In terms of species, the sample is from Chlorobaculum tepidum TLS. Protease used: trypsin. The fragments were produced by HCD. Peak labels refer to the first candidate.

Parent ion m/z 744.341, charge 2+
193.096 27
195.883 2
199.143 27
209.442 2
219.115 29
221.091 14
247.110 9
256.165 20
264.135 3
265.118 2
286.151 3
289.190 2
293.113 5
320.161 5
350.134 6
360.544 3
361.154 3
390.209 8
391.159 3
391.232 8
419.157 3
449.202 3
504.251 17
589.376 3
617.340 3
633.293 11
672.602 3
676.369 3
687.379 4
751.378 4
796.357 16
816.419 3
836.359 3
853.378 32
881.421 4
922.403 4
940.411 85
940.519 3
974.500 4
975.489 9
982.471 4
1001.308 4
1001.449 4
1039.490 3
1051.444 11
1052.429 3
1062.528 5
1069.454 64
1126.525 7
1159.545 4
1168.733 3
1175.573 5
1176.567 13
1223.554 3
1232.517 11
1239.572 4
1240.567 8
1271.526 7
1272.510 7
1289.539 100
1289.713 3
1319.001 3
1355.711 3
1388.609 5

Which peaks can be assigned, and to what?
y11+ at 1289.539, y8+ at 940.411, y9+ at 1069.454, y7+ at 853.378, b2+ at 199.143, int GY-CO at 193.096, b3+ at 256.165, y4+ at 504.251, y6+ at 796.357, int GY at 221.091, y9-H2O+ at 1051.444, y10+ at 1232.517, y5+ at 633.293, y3+ at 390.209, y11-H2O+ at 1271.526, y11-NH3+ at 1272.510, int GYE at 350.134, int YE at 293.113, int VGY at 320.161, y12+ at 1388.609, y8-H2O+ at 922.403, y7-NH3+ at 836.359, y2-NH3+ at 286.151, y9-NH3+ at 1052.429, int VGYE at 449.202, int YE-CO at 265.118

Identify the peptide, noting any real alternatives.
{"VVGYESGYENSQR": 0.99}

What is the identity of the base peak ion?
That peak, m/z 1289.539, is y11+: the last 11 residues (GYESGYENSQR), charge 1+.

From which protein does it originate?
ABC-type export system, ATP-binding subunit (CT0552, Q8KEY0), residues 224 to 236.